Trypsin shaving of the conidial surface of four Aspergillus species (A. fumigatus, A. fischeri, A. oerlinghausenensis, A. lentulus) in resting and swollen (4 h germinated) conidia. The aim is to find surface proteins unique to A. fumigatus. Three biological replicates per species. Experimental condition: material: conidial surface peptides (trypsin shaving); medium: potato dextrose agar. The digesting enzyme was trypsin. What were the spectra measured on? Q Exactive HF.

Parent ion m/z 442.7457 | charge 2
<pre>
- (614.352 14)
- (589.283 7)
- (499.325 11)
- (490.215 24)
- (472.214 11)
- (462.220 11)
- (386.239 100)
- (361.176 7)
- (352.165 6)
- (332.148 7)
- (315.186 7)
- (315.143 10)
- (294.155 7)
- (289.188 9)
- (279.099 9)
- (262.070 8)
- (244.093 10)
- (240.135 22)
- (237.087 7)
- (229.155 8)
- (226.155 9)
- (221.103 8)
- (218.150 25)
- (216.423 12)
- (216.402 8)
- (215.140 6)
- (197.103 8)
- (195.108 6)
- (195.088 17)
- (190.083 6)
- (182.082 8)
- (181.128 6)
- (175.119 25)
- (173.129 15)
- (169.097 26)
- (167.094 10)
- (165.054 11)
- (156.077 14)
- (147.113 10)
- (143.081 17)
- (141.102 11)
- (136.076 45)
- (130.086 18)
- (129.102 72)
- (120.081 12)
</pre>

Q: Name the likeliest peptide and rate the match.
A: AAQDIPAAK [very strong]

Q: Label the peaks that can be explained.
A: {"y(1)-H2O": 129.102, "y(1)-NH3": 130.086, "b(2)": 143.081, "y(1)": 147.113, "y(2)": 218.150, "int PAA": 240.135, "y(3)": 289.188, "y(4)": 386.239, "y(5)": 499.325, "y(6)": 614.352}

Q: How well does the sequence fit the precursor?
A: Theory gives m/z 442.7454; the error is then +0.6 ppm.

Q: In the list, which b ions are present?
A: b2.

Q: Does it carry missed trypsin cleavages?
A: None were missed.

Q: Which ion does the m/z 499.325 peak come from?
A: What appears at m/z 499.325 is y(5), namely the last 5 residues (IPAAK), charge 1+.